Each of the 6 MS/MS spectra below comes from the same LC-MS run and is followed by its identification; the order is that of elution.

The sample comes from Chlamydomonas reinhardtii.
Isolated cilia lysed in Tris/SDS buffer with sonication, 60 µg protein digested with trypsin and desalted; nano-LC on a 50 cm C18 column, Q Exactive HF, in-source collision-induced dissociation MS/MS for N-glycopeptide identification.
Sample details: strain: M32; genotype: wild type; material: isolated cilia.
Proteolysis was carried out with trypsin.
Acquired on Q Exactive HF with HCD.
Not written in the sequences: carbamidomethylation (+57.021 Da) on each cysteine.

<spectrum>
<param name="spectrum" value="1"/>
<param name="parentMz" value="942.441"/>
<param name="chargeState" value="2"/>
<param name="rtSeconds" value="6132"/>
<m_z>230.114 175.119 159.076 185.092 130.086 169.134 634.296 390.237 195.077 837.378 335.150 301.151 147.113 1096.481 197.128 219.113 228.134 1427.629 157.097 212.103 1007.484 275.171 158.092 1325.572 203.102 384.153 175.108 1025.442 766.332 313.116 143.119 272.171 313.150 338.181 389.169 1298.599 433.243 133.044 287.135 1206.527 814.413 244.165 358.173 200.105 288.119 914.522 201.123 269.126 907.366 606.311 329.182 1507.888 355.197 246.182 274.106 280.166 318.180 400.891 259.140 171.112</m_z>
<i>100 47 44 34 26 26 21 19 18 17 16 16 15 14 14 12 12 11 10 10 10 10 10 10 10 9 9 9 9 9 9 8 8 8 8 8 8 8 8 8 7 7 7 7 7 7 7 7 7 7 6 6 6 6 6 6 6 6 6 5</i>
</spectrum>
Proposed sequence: TQAGGTDVFAVACTDGSVK
Match confidence: 90%
Could also be: none in contention
PTMs: only the fixed ones
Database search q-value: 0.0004
Explained peaks: {"y1+": 147.113, "y2+": 246.182, "y4+": 390.237, "y6+": 606.311, "y8+": 837.378, "y10+": 1007.484, "b2+": 230.114, "b3+": 301.151, "b4+": 358.173, "y1-NH3+": 130.086, "b2-H2O+": 212.103, "GTD internal": 274.106, "AGGT internal": 287.135, "VFA internal": 318.180, "imm C(cam)": 133.044}
Probably mixed in: TGAVQTTQAFEDVAECR, 2+, precursor 941.94. Ions: b2+ 159.076, y1+ 175.119, b4+ 329.182, y2+ 335.150, y5+ 634.296, y8+ 1025.442, y9+ 1096.481, y11+ 1325.572

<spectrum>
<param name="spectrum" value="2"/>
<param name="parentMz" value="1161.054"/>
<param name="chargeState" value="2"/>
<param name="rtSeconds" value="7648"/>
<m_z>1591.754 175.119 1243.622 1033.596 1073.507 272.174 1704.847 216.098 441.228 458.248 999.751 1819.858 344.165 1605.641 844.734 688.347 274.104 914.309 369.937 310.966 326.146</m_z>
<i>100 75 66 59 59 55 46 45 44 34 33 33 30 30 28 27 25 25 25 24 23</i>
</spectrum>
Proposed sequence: NTQSADIGSGFGLGGAGSGAASPWR
Match confidence: 90%
Could also be: none in contention
PTMs: none
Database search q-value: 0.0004
Explained peaks: {"y1+": 175.119, "y3+": 458.248, "y12+": 1073.507, "y14+": 1243.622, "y18+": 1591.754, "y19+": 1704.847, "y20+": 1819.858, "b2+": 216.098, "y2-NH3+": 344.165, "y3-NH3+": 441.228, "b3-H2O+": 326.146, "SAD internal": 274.104}

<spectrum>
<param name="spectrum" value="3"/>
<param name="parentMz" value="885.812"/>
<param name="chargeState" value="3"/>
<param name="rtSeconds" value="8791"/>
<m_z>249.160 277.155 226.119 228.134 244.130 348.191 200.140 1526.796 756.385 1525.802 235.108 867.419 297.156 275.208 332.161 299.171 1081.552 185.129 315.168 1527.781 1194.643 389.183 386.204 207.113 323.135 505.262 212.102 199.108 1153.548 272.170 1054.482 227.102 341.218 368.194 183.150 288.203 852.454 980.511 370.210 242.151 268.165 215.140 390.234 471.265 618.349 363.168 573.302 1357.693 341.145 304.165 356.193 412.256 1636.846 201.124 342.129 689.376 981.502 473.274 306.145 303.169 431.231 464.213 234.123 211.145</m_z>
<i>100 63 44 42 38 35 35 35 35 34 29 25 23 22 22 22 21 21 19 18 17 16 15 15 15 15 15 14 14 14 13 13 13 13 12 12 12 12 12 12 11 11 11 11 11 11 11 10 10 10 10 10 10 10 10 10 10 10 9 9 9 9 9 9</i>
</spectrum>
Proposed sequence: IYAATAAINIQPAYLTGAYAIDDKK
Match confidence: 99%
Could also be: none in contention
PTMs: none
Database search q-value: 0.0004
Explained peaks: {"y2+": 275.208, "y3+": 390.234, "y4+": 505.262, "y5+": 618.349, "y6+": 689.376, "y7+": 852.454, "y9+": 980.511, "y10+": 1081.552, "y11+": 1194.643, "y12+": 1357.693, "y14+": 1525.802, "b2+": 277.155, "b3+": 348.191, "y4-H2O++": 244.130, "y15-NH3+": 1636.846, "b6-H2O+": 573.302, "a2+": 249.160, "QPA internal": 297.156, "AIN internal": 299.171, "YAA internal": 306.145, "AATA internal": 315.168, "PAY internal": 332.161, "INI internal": 341.218, "NIQ internal": 356.193, "GAYA internal": 363.168, "AAIN internal": 370.210, "AINI internal": 412.256, "y14+ isotope": 1526.796}

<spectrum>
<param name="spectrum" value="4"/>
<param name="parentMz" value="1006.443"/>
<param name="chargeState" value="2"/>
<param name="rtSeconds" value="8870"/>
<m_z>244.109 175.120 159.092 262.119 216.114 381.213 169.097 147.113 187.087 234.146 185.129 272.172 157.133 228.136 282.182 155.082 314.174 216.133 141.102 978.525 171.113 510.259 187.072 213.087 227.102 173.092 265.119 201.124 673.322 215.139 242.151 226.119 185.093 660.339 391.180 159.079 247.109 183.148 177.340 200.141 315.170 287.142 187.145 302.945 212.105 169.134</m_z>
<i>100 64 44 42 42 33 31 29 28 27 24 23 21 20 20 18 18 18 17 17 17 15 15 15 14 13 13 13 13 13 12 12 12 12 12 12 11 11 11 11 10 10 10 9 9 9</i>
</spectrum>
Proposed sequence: GWFNLGEASM[Oxidation]ETYEFSK
Match confidence: 90%
Could also be: none in contention
PTMs: oxidation on M10
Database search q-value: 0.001
Explained peaks: {"y1+": 147.113, "y2+": 234.146, "y3+": 381.213, "y4+": 510.259, "y5+": 673.322, "b2+": 244.109, "b3+": 391.180, "y2-H2O+": 216.133, "a2+": 216.114, "imm W": 159.092}

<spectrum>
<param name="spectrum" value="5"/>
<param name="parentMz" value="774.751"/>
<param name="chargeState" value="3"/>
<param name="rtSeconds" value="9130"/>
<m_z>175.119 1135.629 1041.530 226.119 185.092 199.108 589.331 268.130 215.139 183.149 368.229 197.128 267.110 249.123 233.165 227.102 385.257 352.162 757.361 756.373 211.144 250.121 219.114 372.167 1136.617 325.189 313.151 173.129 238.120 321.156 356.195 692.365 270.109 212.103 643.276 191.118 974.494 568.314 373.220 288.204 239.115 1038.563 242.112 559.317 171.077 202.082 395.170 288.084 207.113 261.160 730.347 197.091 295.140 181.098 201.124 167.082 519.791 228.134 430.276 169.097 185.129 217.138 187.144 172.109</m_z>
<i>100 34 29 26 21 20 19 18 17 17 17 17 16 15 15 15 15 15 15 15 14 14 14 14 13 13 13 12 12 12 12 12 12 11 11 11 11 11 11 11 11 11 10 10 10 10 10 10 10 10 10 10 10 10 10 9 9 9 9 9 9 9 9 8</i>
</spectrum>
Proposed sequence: AGGPGTLLAFAGSSPGATHLEAALR
Match confidence: 90%
Could also be: none in contention
PTMs: none
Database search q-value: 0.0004
Explained peaks: {"y1+": 175.119, "y2+": 288.204, "y4+": 430.276, "y5+": 559.317, "y10+": 1038.563, "y10++": 519.791, "y11+": 1135.629, "y11++": 568.314, "GGP internal": 212.103, "PGA internal": 226.119, "SPG internal": 242.112, "GPGT internal": 313.151}

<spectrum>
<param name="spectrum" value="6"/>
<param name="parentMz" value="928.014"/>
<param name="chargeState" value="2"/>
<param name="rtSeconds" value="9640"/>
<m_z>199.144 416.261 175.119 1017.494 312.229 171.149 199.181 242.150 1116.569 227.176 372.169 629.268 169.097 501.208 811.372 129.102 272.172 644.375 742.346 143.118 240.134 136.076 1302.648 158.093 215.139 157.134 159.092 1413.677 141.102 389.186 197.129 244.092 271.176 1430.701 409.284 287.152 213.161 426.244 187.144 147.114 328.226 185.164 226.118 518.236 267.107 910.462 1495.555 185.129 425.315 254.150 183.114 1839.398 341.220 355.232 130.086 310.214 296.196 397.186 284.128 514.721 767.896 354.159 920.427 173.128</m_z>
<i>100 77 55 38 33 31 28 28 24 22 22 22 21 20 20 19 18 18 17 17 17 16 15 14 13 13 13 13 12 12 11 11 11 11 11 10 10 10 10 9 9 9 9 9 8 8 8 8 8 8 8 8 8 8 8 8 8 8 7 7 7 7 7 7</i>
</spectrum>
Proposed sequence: VVLIQWVGSNDIDGALR
Match confidence: 99%
Could also be: none in contention
PTMs: none
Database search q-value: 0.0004
Explained peaks: {"y1+": 175.119, "y4+": 416.261, "y6+": 644.375, "y10+": 1017.494, "y11+": 1116.569, "y12+": 1302.648, "y13+": 1430.701, "b2+": 199.144, "b3+": 312.229, "b4+": 425.315, "y1-NH3+": 158.093, "y2-NH3+": 271.176, "y13-NH3+": 1413.677, "a2+": 171.149, "AL-CO internal": 157.134, "AL internal": 185.129, "VL-CO internal": 185.164, "LI-CO internal": 199.181, "VL internal": 213.161, "LI internal": 227.176, "IQ internal": 242.150, "DGA internal": 244.092, "LIQ internal": 355.232, "imm W": 159.092}